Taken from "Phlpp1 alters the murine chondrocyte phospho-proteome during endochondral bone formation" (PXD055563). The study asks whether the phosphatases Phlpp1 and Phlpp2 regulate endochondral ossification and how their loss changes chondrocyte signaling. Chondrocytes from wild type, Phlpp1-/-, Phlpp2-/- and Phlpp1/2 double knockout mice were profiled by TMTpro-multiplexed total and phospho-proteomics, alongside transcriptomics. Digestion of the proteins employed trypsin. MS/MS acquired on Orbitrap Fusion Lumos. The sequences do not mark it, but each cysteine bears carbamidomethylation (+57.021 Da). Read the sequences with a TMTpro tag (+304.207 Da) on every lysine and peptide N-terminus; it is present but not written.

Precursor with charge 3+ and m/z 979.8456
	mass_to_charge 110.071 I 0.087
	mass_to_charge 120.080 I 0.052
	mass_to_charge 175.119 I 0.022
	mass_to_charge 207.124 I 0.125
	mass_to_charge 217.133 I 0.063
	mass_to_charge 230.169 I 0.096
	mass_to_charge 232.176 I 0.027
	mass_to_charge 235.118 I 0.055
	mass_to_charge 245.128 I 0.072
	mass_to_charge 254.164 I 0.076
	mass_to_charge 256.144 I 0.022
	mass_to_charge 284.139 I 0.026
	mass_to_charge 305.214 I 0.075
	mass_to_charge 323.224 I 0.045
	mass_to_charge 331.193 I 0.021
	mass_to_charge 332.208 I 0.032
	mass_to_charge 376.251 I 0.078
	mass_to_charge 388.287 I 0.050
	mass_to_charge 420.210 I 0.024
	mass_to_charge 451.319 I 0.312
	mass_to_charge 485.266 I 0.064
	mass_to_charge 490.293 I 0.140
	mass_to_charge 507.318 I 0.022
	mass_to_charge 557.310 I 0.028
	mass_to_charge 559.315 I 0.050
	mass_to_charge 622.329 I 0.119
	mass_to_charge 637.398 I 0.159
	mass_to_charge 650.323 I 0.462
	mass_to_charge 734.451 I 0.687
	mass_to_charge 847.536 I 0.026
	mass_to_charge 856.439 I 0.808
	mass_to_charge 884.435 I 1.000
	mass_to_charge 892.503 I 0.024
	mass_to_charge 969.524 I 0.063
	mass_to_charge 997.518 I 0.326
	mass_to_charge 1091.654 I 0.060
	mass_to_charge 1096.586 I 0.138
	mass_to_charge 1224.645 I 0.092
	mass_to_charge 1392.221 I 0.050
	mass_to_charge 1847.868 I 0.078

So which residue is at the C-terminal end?
K, that is, lysine.

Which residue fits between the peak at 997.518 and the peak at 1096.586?
Delta = 99.068; match: valine (V) (residue mass 99.068).

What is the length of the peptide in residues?
Its length is 20 residues.

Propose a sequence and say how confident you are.
ANCPHIVQFGSTDDPFLPWK
Chance of being right: 99%

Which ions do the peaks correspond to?
110.071 = Imm-H, 120.080 = Imm-F, 207.124 = int PH-CO, 217.133 = int PF-CO, 235.118 = int PH, 245.128 = int PF, 256.144 = int PW-CO, 284.139 = int PW, 305.214 = whole tag, 376.251 = b1, 451.319 = y1, 490.293 = b2, 622.329 = a3, 637.398 = y2, 650.323 = b3, 734.451 = y3, 847.536 = y4, 856.439 = a5, 884.435 = b5, 969.524 = a6, 997.518 = b6, 1091.654 = y6, 1096.586 = b7, 1224.645 = b8

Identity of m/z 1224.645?
The ion at m/z 1224.645 is b8, corresponding to the first 8 residues (ANCPHIVQ), charge 1+.

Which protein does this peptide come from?
Serine hydrolase RBBP9 (Rbbp9, O88851), residues 125 to 144.